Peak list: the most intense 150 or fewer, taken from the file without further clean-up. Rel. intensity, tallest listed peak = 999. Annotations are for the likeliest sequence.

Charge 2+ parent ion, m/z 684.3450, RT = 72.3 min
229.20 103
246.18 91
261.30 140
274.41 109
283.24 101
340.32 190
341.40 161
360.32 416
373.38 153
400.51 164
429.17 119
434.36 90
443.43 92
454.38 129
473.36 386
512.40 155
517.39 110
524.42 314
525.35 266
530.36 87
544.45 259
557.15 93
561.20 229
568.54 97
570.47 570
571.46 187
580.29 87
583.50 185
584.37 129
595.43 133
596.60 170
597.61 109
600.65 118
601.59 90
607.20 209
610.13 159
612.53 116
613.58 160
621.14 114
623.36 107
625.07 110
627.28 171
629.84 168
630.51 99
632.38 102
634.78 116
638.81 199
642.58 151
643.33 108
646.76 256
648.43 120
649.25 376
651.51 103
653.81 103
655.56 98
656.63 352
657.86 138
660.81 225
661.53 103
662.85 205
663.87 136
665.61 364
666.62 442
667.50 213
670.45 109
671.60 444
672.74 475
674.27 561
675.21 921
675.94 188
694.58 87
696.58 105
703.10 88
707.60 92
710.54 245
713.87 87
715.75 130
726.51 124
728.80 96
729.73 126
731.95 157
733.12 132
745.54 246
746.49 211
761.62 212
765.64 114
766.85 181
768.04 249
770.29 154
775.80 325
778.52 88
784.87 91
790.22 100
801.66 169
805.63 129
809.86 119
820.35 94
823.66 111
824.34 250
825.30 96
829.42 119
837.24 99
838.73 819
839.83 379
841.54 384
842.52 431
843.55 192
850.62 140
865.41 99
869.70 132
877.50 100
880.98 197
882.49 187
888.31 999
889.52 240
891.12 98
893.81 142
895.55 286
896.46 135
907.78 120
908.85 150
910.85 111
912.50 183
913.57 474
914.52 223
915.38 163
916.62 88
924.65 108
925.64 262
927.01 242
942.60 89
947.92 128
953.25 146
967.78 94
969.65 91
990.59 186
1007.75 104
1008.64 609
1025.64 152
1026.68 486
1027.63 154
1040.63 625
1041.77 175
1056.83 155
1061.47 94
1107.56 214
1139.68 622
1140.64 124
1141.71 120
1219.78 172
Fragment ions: {"229.20": "b2", "261.30": "y2", "360.32": "y3", "443.43": "b4", "473.36": "y4", "530.36": "b5", "544.45": "y5", "570.47": "y10 2+", "824.34": "b7", "825.30": "b7 iso1", "838.73": "y7", "839.83": "y7 iso1", "877.50": "b8-H2O", "895.55": "b8", "896.46": "b8 iso1", "925.64": "y8", "990.59": "b9-H2O", "1008.64": "b9", "1040.63": "y9", "1041.77": "y9 iso1", "1107.56": "b10", "1139.68": "y10", "1140.64": "y10 iso1"}
ID: N(deam)LVDSYMAIVNK
Confidence: 95%
Modified residues: deamidation on N1
Elemental formula: C60H98N14O20S
Calculated monoisotopic mass: 1366.6803 Da
Matched intensity: 23%
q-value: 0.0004
Source protein: Dynamin-1 (Dnm1, P39053)
Protein positions: 664-675
Taxon: Mus musculus
Neutral mass: 1366.675 Da

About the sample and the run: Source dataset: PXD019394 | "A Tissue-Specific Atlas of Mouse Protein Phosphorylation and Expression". This one is from Mus musculus. Part of a tissue atlas of mouse protein expression and phosphorylation across nine tissues. These runs hold brain protein expression profiled by GeLC-MS, with 12 gel slices, and testis phosphoproteome profiled by SCX fractionation and IMAC enrichment, with 12 fractions each injected twice. Recorded for this sample: run type: fraction series; material: brain; extract: whole proteome, in-gel tryptic digest; fraction: 5. Cleaved with trypsin. Fragmentation: CID; instrument: LTQ Orbitrap. MS2 resolution: low (0.5 m/z tolerance).